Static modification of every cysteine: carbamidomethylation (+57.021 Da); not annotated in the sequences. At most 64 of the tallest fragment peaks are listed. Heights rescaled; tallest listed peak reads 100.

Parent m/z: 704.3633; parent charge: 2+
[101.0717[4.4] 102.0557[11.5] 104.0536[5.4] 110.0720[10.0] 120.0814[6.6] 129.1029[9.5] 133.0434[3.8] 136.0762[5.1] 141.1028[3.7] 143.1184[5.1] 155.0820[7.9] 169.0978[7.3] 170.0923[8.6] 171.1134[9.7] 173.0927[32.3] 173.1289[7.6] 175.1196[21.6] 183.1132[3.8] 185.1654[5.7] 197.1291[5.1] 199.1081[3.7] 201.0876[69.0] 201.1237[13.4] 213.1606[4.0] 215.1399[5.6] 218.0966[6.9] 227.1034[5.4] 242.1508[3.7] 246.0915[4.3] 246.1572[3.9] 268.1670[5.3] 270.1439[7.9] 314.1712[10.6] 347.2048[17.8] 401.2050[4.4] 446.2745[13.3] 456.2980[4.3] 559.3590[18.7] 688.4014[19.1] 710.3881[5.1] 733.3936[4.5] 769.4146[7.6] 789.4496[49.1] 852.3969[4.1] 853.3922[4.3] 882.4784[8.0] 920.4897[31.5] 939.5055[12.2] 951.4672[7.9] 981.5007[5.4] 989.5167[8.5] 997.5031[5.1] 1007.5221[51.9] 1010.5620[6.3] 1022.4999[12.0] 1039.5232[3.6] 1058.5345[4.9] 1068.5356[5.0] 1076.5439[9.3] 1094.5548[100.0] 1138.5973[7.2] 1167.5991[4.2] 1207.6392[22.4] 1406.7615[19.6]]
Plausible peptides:
  AEISSMTELVTAR (firm, 99%)
Modifications: none; Molecular formula: C58H102N16O22S; Error: +3.2 ppm; Bonds covered: 11 of 12; Species: Streptomyces rimosus; Measured neutral mass: 1406.712 Da
Matched peaks: 1094.5548 [y10], 201.0876 [b2], 1007.5221 [y9], 789.4496 [y7], 173.0927 [a2], 920.4897 [y8], 1207.6392 [y11], 175.1196 [y1], 688.4014 [y6], 559.3590 [y5], 347.2048 [y3], 201.1237 [internal IS], 446.2745 [y4], 102.0557 [Imm-E], 314.1712 [b3], 1076.5439 [y10-H2O], 989.5167 [y9-H2O], 173.1289 [internal IS-CO], 185.1654 [internal LV-CO], 104.0536 [Imm-M], 401.2050 [b4], 213.1606 [internal LV], 246.1572 [y2], 183.1132 [internal IS-H2O]

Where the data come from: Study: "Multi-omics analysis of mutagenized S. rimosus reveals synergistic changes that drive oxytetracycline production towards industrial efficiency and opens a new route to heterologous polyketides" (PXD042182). Source species: Streptomyces rimosus subsp. rimosus. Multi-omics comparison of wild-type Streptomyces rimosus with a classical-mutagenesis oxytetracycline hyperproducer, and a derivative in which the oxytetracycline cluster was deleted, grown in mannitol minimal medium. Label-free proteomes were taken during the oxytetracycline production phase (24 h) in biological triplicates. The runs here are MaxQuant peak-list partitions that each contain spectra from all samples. Experimental condition: material: cells. Proteolysis was carried out with trypsin. Instrument | Q Exactive HF. The peak lists were processed by MaxQuant, which moves fragments of known charge to their 1+ m/z.